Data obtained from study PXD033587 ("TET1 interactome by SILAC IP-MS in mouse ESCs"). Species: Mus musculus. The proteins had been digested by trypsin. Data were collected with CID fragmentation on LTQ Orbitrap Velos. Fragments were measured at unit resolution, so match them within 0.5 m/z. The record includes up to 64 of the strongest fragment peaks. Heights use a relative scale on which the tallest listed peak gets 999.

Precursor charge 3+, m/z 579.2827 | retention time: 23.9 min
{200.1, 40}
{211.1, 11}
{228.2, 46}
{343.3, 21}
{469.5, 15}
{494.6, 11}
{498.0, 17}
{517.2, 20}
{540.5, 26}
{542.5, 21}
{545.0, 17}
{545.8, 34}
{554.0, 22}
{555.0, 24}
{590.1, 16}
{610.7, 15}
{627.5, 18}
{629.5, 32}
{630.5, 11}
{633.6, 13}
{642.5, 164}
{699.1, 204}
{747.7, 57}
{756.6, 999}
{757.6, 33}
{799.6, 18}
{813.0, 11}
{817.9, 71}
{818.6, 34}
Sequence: HHNQPYC[Carbamidomethyl]GIAPYIR[Label:13C(6)15N(4)] (prob. 55%); alternatively anything else (prob. 45%)
Measured neutral mass: 1734.826 Da
Fragment matches: 629.5 = y5, 799.6 = y7, 517.2 = b4, 540.5 = y4-H2O, 630.5 = y5 13C